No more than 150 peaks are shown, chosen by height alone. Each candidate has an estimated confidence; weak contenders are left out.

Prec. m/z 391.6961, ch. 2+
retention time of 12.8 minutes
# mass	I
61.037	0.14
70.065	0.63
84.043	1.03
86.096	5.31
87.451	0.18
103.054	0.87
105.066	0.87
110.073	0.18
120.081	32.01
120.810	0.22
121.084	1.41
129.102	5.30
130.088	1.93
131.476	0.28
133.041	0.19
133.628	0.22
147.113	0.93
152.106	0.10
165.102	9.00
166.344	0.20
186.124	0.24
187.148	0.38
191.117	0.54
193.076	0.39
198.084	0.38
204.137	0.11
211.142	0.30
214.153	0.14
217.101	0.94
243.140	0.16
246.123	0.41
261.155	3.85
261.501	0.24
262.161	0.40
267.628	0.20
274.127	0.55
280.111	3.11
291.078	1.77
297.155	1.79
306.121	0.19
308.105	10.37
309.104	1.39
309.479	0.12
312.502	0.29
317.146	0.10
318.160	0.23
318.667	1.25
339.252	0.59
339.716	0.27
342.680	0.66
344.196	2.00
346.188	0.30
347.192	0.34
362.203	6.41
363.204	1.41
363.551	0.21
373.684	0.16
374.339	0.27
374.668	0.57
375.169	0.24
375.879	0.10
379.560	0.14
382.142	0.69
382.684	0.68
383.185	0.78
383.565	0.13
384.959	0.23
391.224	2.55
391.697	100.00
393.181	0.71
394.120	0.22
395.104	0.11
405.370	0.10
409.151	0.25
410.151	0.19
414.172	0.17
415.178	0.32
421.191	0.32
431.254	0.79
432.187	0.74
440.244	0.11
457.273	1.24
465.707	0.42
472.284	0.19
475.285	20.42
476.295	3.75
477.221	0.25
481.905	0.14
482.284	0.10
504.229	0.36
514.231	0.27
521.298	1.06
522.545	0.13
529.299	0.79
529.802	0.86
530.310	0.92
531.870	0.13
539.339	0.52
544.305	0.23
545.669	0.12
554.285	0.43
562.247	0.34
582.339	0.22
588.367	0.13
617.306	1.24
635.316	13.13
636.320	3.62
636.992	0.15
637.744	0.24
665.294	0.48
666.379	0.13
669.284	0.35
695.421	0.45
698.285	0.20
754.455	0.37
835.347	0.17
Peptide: FC(cam)LTGGK (confident)
Elemental formula: C34H55N9O10S | Bond coverage: 5 of 6 | Source protein: 5'-nucleotidase, cytosolic IB (NT5C1B, F7AJ59) | Location: 402-408 | Taxon: Equus caballus
Fragment assignments: 147.11 y1; 261.16 y3; 362.20 y4; 475.29 y5; 635.32 y6; 318.16 y6 2+; 308.11 b2; 421.19 b3; 129.10 y1-H2O; 130.09 y1-NH3; 186.12 y2-H2O; 344.20 y4-H2O; 457.27 y5-H2O; 617.31 y6-H2O; 504.23 b4-H2O; 280.11 a2; 383.19 precursor-NH3 2+; 391.70 precursor 2+; 375.17 int. C(cam)LT; 432.19 int. C(cam)LTG; 86.10 imm. L/I; 120.08 imm. F; 133.04 imm. C(cam); 121.08 imm. F M+1; 262.16 y3 M+1; 363.20 y4 M+1; 636.32 y6 M+1

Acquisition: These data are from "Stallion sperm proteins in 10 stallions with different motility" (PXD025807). Species of origin: Equus caballus. Recorded for this sample: material: spermatozoa; method: reversed-phase UHPLC, positive ESI, Q-TOF, auto MS/MS, label-free. The protease here was trypsin. Which fragmentation method? CID.